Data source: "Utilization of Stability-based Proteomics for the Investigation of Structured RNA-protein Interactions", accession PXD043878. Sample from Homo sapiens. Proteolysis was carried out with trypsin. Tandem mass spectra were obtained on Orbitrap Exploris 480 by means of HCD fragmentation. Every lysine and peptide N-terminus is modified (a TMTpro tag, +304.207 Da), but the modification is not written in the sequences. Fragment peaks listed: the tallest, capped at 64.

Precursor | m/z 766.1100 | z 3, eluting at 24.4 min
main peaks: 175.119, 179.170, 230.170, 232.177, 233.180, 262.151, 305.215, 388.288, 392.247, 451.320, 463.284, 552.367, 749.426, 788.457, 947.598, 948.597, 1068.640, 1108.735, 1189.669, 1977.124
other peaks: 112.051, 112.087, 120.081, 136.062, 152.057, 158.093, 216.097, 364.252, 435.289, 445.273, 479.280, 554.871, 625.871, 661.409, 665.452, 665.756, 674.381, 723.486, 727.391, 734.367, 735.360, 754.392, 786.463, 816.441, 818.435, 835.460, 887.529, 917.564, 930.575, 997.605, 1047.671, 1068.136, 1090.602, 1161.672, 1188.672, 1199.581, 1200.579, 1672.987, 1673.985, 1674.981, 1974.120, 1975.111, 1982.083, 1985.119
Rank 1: SSSSTTTNEKITK
Estimated confidence: good
Other contenders: nothing close
Calculated monoisotopic mass: 2295.3103 Da; Precursor mass error: -0.9 ppm; Matched intensity: 19%; Bonds covered: 7 of 12; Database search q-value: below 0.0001; Protein: AT-rich interactive domain-containing protein 1A (ARID1A, O14497); Measured neutral mass: 2295.308 Da; Order taken from the database: S3-T5, T6-E9
Peak assignments:
- cleaved tag, 305.215
- a1, 364.252
- b1, 392.247
- y1, 451.320
- b2, 479.280
- y2, 552.367
- y3, 665.452
- b5, 754.392
- b10²⁺, 816.441
- b9, 1199.581
- b9 M+1, 1200.579